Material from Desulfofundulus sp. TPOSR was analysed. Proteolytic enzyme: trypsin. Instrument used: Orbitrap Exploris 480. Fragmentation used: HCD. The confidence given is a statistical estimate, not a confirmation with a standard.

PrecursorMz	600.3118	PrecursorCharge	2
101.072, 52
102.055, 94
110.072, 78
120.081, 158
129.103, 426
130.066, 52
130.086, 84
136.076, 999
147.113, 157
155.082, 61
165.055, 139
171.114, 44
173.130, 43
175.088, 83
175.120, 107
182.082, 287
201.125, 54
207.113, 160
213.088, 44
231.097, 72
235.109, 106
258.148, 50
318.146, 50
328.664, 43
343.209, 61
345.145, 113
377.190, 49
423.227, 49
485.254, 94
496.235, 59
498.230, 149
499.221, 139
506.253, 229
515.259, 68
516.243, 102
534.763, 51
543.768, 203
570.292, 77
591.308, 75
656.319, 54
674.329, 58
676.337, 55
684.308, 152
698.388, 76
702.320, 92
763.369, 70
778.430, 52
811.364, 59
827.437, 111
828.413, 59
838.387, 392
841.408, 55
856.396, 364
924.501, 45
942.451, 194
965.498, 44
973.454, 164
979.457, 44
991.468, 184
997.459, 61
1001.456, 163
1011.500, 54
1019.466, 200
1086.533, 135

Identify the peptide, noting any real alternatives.
IGW(ox)EKFFEK (confidence 0.90)

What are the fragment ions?
129.10 → y1-H2O
506.25 → y7-H2O++
543.77 → y8++
120.08 → Imm-F
147.11 → y1
1086.53 → y8
827.44 → y6
102.06 → Imm-E
130.09 → y1-NH3
570.29 → y4
698.39 → y5
591.31 → prec-H2O++
515.26 → y7++
1011.50 → y7-H2O
534.76 → y8-H2O++
258.15 → y2-H2O
423.23 → y3
171.11 → b2

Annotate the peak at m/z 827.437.
Peak at m/z 827.437, assigned y6: the last 6 residues (EKFFEK), charge 1+.

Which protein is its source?
Dissimilatory-type sulfite reductase subunit beta (dsrB, A0A6N7IRC3, Desulfofundulus thermobenzoicus), residues 344 to 352 (shared; other genes: 1).